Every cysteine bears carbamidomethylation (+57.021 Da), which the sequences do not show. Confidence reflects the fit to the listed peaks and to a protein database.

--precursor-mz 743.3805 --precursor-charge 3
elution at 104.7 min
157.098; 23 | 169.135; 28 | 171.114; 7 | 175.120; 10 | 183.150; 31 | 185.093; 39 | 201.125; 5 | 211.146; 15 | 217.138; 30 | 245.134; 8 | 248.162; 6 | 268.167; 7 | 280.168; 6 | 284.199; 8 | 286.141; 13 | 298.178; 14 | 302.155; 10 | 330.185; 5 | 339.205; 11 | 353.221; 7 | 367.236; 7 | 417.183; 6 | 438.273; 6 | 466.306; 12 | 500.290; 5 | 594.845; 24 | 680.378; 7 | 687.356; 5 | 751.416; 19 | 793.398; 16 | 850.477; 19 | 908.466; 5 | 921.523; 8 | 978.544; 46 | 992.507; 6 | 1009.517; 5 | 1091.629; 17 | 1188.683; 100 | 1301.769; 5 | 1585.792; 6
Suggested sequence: IMGLDLPDGGHLTHGFFTATK
Estimated confidence: highly likely
Alternatives: none in contention
Molecular formula: C101H154N26O29S
Theoretical neutral mass: 2227.1096 Da
Mass error: +4.5 ppm
Protein match: Serine hydroxymethyltransferase (692975, Q2F5L3)
Protein's organism: Bombyx mori
Order taken from the database: I1-M2, L4-L6, P7-D8, G9-L12, H14-A19, T20-K21
Explained peaks:
y2: 248.162
y8: 908.466
y9: 1009.517
y13++: 687.356
y15: 1585.792
y15++: 793.398
y19++: 992.507
b2: 245.134
b3: 302.155
a2: 217.138

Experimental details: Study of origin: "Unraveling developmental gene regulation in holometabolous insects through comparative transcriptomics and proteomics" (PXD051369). Source organism: Bombyx mori. The sample: material: whole animal; time: egg, freshly laid (white); stage: egg. Proteolytic enzyme: trypsin. Mass spectrometer Orbitrap Exploris 480, fragmentation HCD.